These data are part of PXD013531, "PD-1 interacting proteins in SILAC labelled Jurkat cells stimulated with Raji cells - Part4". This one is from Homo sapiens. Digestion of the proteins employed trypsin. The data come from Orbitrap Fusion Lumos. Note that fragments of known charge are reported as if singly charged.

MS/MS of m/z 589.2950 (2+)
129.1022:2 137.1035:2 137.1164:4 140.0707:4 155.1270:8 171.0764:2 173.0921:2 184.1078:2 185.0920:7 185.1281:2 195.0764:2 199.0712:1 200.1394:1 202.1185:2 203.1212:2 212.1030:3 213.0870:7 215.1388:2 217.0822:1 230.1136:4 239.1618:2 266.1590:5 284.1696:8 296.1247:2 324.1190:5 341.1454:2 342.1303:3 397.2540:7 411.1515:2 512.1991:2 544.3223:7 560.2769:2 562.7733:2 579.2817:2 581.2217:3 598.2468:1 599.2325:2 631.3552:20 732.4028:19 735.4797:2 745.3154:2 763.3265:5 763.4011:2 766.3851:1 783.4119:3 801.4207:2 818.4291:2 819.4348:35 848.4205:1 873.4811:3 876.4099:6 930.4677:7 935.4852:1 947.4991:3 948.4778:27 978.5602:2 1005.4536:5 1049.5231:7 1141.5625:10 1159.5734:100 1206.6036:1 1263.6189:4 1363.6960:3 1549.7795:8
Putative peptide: QTESTSFLEK[Label:13C(6)15N(2)]
ID confidence: firm
Not ruled out: none
Modified residues: a heavy SILAC label on K10; Elemental formula: C44[13C]6H80N10[15N]2O20; Theoretical neutral mass: 1176.5754 Da; Precursor mass error: +0.1 ppm; Explained intensity: 49%; Observed mass: 1176.575 Da; Order not shown by the fragments: none
Peak assignments:
y1 155.1270
y2 284.1696
y3 397.2540
y4 544.3223
y5 631.3552
y6 732.4028
y7 819.4348
y8 948.4778
y9 1049.5231
b2 230.1136
y1-H2O 137.1164
y2-H2O 266.1590
y7-H2O 801.4207
y8-H2O 930.4677
b2-H2O 212.1030
b2-NH3 213.0870
b3-H2O 341.1454
b3-NH3 342.1303
b7-H2O 763.3265
b8-H2O 876.4099
b9-H2O 1005.4536
a2 202.1185
internal ES-H2O 199.0712
internal ES 217.0822